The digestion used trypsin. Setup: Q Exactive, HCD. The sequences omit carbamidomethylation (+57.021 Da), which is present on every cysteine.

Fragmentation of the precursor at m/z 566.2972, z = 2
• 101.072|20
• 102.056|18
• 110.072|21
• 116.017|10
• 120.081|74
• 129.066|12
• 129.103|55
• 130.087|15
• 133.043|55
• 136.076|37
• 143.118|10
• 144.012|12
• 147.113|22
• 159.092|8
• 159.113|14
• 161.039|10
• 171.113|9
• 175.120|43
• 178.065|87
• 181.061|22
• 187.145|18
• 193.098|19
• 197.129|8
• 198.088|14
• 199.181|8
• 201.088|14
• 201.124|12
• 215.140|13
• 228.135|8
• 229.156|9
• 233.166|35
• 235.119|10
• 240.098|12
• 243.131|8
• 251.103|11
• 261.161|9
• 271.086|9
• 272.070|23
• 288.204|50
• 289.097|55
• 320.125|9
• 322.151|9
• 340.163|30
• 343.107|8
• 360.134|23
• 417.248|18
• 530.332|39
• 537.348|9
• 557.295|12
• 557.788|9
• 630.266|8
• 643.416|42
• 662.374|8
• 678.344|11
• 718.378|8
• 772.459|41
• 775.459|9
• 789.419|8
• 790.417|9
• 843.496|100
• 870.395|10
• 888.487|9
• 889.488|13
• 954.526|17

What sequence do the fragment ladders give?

Charge 2+ and m/z 566.2972 put the neutral mass of the precursor at 1130.580 Da.

The y-ion series, read from the C-terminus, with a start of 19.018 (water plus a proton):
y1 175.120: +156.102 = R
y2 288.204: +113.084 = L/I
y3 417.248: +129.044 = E
y4 530.332: +113.084 = L/I
y5 643.416: +113.084 = L/I
y6 772.459: +129.043 = E
y7 843.496: +71.037 = A
From the last y ion to the intact peptide (MH+): 288.09 = tentatively C(+57.02) + Q, order unknown

b series read N-terminus first; origin at a proton (1.007):
b2 289.097: +288.090 = tentatively C(+57.02) + Q, order unknown
b3 360.134: +71.037 = A

Result: <gap 288.090>AELLELR, incomplete where a mass is shown. L is written for L/I.

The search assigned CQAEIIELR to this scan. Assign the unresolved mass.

C[Carbamidomethyl]Q accounts for the 288.090 gap (calc. 288.089).
Whole peptide: calculated 1130.575 Da, measured 1130.580.

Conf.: 99%
Peak identities: [(843.50, "y7"), (289.10, "b2"), (133.04, "a1"), (288.20, "y2"), (175.12, "y1"), (643.42, "y5"), (772.46, "y6"), (530.33, "y4"), (360.13, "b3"), (272.07, "b2-NH3"), (101.07, "Imm-Q"), (102.06, "Imm-E"), (417.25, "y3"), (954.53, "y8-NH3"), (201.09, "internal AE"), (557.30, "precursor-H2O++"), (557.79, "precursor-NH3++"), (271.09, "b2-H2O"), (343.11, "b3-NH3")]